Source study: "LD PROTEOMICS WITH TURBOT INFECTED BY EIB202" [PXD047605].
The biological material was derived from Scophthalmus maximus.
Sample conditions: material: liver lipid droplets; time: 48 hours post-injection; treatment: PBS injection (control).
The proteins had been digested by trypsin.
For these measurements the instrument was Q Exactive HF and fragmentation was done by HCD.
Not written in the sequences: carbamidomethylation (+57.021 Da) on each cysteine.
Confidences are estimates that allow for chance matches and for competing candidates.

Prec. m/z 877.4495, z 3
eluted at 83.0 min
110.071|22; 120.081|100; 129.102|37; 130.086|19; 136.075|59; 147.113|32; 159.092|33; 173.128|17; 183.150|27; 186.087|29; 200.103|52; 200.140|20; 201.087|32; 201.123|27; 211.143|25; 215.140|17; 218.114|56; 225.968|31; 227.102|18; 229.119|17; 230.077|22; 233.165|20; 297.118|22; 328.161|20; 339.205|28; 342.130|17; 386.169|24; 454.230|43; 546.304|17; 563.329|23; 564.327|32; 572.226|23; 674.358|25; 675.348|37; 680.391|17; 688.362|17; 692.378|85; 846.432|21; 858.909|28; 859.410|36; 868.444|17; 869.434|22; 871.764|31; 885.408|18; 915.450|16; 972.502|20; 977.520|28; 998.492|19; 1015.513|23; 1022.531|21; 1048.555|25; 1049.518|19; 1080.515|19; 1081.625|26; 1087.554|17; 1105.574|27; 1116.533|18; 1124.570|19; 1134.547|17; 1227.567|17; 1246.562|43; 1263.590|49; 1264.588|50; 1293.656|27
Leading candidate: QHALLEPEDTEPLQDLITALGQQA
Est. probability: 90%
Neutral mass: 2629.327 Da; Order taken from the database: Q1-L5, P7-T10, P12-D15, A19-Q22, Q23-A24
Fragment matches: immonium H 110.071, y2-H2O 200.103, y2-NH3 201.087, y2 218.114, y3-H2O 328.161, int(PLQ) 339.205, int(PED) 342.130, y4-NH3 386.169, int(PLQD) 454.230, b5-NH3 546.304, b5 563.329, b6-H2O 674.358, b6-NH3 675.348, y7 688.362, b6 692.378, b15^2 858.909, b15^2 M+1 859.410, p-NH3^3 871.764, b16^2 915.450, b18^2 1022.531, b19-NH3^2 1049.518, b20-H2O^2 1105.574, b10-H2O 1116.533, b10 1134.547, b11-NH3 1246.562, b11 1263.590, b11 M+1 1264.588